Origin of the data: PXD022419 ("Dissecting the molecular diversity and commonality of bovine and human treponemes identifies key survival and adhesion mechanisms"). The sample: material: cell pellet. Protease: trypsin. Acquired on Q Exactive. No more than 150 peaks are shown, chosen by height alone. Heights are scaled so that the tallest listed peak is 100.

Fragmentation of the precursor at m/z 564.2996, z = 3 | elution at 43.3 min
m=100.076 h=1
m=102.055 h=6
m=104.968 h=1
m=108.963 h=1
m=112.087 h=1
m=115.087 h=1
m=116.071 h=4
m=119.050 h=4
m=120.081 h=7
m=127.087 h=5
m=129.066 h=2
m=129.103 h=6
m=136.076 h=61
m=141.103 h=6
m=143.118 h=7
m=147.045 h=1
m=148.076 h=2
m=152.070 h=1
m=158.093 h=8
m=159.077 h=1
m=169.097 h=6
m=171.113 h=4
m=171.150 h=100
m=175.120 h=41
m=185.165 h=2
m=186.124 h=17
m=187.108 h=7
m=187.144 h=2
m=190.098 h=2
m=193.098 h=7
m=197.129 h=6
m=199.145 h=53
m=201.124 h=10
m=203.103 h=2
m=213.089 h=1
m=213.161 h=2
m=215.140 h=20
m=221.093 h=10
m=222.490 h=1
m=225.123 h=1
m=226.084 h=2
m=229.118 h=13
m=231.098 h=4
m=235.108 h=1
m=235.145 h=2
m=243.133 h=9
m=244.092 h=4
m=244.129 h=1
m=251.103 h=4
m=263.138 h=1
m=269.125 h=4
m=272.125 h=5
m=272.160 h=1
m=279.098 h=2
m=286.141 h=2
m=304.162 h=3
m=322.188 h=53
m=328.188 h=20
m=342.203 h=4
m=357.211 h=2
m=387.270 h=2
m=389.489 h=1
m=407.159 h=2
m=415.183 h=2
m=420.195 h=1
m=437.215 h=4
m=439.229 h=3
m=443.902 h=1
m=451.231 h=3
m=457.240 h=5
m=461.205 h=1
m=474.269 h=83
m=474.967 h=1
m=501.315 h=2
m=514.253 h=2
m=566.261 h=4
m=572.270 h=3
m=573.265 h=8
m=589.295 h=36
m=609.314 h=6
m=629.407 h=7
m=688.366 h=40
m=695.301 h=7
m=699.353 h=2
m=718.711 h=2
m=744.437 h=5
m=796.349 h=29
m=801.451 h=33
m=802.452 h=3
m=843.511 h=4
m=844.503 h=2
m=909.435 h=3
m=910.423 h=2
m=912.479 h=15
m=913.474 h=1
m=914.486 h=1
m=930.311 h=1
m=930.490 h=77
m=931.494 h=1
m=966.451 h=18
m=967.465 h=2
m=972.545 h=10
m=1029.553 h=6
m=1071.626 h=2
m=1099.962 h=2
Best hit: NVQDYVEVDKNVIR (prob. 0.99)
Formula: C73H119N21O25; Theoretical neutral mass: 1689.8686 Da; Matched intensity: 17%; Backbone bonds with an ion: 8 of 13; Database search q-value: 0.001; Neutral mass: 1689.877 Da
Assigned peaks: 102.055 E immonium; 112.087 R-NH3 immonium; 136.076 Y immonium; 158.093 y1-NH3; 175.120 y1; 186.124 a2; 387.270 y3; 501.315 y4; 629.407 y5; 744.437 y6; 843.511 y7; 972.545 y8; 1071.626 y9
Probable second peptide in the scan: VVEIVDGIER, 2+, precursor 564.82. Ions: 199.145 b2; 304.162 y2; 328.188 b3; 474.269 y4; 589.295 y5; 688.366 y6; 801.451 y7; 930.490 y8; 1029.553 y9